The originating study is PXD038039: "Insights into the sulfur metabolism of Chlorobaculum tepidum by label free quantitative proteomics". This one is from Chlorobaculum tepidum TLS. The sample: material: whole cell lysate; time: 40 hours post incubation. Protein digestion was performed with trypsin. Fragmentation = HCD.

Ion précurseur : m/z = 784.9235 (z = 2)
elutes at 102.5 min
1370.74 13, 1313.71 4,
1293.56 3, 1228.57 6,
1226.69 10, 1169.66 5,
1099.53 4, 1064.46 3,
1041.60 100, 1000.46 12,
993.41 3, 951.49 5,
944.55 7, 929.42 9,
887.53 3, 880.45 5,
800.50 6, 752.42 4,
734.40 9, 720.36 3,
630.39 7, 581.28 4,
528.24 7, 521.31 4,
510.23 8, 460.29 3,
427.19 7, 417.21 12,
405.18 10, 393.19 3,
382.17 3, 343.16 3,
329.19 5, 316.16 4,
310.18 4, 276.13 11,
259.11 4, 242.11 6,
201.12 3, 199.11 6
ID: TPGSGQPGSGLGLTIAR, probability 99%
Mods: none; Elemental formula: C66H113N21O23; Theoretical neutral mass: 1567.8318 Da; Mass error: +0.4 ppm; Bonds covered: 11 of 16; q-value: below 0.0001; Protein: histidine kinase (CT0195, Q8KFX5); Protein positions: 395-411; Protein's organism: Chlorobaculum tepidum
Peaks accounted for: 199.11: b2 | 242.11: internal PGS | 343.16: b4 | 382.17: b5-H2O | 427.19: internal PGSGQ | 460.29: y4 | 510.23: b6-H2O | 521.31: y11++ | 528.24: b6 | 630.39: y6 | 734.40: y16++ | 800.50: y8 | 887.53: y9 | 944.55: y10 | 1041.60: y11 | 1169.66: y12 | 1226.69: y13 | 1313.71: y14 | 1370.74: y15